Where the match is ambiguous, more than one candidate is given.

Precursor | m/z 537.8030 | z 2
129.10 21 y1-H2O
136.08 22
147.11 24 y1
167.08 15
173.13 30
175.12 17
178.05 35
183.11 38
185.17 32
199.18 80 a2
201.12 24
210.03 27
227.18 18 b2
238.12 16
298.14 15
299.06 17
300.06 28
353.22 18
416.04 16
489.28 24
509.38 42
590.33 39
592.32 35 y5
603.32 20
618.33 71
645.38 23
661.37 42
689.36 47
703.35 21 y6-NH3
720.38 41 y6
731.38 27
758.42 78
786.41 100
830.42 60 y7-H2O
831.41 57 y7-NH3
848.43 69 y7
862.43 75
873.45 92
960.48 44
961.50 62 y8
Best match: LLQQC[Carbamidomethyl]ATLK [confident]
Formula: C46H83N13O14S
Monoisotopic mass: 1073.5903 Da
Precursor error: +1.1 ppm
Explained intensity: 31%
Taxon: Mus musculus
Precursor neutral mass: 1073.591 Da
Order taken from the database: C5-L8

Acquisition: The biological material was derived from Mus musculus. Proteins were proteolysed with trypsin. The data come from Orbitrap Fusion Lumos. Charge deconvolution was applied to those fragments whose charge was readable.